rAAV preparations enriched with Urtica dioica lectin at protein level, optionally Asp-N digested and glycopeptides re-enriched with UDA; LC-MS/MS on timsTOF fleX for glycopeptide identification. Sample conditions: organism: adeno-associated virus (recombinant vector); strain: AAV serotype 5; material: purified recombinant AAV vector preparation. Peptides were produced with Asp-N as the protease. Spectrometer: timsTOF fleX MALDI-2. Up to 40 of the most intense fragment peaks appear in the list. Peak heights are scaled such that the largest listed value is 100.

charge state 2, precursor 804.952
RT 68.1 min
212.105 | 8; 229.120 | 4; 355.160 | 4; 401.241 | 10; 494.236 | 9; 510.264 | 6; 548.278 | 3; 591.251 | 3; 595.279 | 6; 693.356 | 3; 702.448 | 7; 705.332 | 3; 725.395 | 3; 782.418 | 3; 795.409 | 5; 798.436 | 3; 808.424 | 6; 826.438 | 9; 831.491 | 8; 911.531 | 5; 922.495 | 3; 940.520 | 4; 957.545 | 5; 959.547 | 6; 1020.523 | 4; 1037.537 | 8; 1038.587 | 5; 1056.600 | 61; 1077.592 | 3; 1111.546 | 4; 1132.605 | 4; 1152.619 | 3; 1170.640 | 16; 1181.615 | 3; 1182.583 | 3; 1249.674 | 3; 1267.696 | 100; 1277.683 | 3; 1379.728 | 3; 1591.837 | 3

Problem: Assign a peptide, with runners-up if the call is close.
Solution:
1) DIIPNPQERTLTLV [very strong]

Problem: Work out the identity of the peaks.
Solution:
  1267.696 y11
  1056.600 y9
  1170.640 y10
  831.491 y7
  702.448 y6
  959.547 y8
  1038.587 y9-H2O
  229.120 b2
  355.160 internal PQE
  725.395 internal PQERTL
  1249.674 y11-H2O
  1277.683 b11